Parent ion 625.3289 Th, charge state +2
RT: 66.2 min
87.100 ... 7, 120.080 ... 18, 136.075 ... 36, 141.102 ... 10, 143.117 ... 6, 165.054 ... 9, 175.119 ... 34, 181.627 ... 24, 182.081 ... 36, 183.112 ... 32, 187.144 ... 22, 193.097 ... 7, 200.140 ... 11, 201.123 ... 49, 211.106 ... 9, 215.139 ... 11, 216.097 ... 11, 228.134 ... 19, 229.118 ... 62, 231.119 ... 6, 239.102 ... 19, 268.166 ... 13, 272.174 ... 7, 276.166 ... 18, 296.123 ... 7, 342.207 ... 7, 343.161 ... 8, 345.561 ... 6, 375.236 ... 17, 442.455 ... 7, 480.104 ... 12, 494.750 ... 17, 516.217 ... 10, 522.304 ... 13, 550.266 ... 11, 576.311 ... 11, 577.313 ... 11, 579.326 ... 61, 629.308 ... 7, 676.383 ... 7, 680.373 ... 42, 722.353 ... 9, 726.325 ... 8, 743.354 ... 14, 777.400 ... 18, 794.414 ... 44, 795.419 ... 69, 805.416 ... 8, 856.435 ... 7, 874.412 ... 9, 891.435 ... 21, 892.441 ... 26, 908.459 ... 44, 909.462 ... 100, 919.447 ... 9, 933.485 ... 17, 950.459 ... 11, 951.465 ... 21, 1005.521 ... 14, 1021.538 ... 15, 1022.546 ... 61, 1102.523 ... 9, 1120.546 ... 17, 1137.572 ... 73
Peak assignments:
175.119: y1 +R
276.166: y2 +T
375.236: y3 +V
522.304: y4 +F
579.326: y5 +G
680.373: y6 +T
794.414: y7 +N
908.459: y8 +N
1021.538: y9 +L
229.118: b2 +ID
891.435: y8-NH3
211.106: b2-H2O
201.123: a2
343.161: int. DLN
120.080: imm(F)
Possible peptides:
1. IDLNNTGFVTR, 0.99
Mods: none; Calculated mass: 1248.6463 Da; Measured neutral mass: 1248.643 Da; Stretches of unproven order: I1-D2

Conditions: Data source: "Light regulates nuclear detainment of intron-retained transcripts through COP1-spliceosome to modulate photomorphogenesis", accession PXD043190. The sample derives from Arabidopsis thaliana. The sample: genotype: DCS2 overexpression (YFP tag); treatment: immunoprecipitation bait DCS2 (YFP tag). Protein digestion was performed with trypsin. Instrument used: Orbitrap Fusion. Fragmentation used: HCD.